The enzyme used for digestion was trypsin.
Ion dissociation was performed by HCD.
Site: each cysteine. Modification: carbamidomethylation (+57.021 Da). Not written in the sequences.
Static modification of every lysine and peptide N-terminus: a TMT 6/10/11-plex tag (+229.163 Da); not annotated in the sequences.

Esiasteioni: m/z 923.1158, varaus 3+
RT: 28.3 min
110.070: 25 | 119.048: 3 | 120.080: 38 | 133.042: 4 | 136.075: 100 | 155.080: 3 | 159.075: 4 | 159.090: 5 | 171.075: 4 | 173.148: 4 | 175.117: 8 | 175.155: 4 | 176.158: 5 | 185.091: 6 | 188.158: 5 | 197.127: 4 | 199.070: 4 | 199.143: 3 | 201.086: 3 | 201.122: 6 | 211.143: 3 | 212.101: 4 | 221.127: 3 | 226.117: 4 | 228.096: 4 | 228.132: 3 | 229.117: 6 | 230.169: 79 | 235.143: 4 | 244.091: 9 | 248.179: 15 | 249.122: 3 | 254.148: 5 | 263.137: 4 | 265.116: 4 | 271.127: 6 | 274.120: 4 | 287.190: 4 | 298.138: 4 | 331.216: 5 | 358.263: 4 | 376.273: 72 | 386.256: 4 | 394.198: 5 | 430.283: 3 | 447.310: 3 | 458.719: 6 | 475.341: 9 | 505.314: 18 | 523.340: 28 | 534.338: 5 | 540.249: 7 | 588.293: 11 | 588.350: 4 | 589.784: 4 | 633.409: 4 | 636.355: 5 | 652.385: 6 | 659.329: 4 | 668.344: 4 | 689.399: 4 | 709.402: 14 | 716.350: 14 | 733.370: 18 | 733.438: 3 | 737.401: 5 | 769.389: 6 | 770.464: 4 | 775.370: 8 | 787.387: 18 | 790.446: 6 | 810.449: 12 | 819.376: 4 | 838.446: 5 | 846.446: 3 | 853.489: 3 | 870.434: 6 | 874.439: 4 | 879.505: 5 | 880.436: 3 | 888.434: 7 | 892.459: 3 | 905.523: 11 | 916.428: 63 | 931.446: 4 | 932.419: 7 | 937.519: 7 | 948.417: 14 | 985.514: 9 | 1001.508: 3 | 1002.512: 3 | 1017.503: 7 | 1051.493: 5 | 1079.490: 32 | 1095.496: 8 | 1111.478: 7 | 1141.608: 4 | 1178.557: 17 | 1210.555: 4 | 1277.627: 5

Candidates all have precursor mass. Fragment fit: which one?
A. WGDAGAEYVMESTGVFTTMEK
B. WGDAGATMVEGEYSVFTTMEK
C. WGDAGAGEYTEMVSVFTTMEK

WGDAGAEYVMESTGVFTTMEK (A).

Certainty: 90%
Marked peaks: 136.075 [immonium Y] | 230.169 [intact tag] | 376.273 [y1] | 916.428 [b7] | 120.080 [immonium F] | 1079.490 [b8] | 505.314 [y2] | 787.387 [b6] | 1178.557 [b9] | 716.350 [b5] | 588.293 [b3] | 244.091 [internal GDA] | 985.514 [y6] | 888.434 [a7] | 636.355 [y3] | 838.446 [y5] | 737.401 [y4] | 159.090 [immonium W] | 1051.493 [a8] | 263.137 [internal YV] | 235.143 [internal YV-CO] | 159.075 [internal TG] | 1141.608 [y8] | 659.329 [b4] | 358.263 [y1-H2O] | 249.122 [internal FT] | 221.127 [internal FT-CO] | 201.086 [internal AE]